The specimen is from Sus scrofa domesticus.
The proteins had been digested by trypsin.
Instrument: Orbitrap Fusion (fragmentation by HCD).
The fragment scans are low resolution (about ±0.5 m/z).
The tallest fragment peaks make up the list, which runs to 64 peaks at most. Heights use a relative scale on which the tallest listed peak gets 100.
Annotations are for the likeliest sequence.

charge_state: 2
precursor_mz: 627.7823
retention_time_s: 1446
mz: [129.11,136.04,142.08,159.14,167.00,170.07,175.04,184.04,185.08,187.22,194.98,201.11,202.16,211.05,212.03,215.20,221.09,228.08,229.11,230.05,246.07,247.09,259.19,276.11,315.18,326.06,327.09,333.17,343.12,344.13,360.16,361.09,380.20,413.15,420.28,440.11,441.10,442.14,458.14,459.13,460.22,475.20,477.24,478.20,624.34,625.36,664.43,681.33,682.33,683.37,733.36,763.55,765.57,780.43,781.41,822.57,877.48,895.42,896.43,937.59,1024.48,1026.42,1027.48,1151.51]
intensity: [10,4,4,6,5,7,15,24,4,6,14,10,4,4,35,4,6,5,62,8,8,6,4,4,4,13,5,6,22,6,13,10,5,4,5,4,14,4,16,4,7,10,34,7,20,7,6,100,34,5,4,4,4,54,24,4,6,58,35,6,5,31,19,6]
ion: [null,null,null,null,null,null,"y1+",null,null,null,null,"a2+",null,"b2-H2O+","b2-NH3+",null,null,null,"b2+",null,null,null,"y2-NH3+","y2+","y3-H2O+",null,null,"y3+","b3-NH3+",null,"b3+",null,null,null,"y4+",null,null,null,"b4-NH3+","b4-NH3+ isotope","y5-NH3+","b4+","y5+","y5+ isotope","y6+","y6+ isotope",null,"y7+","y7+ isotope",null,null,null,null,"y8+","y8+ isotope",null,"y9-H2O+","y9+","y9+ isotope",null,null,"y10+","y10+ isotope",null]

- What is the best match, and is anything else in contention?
    NNMDVGFGSGTR (confidence 99%)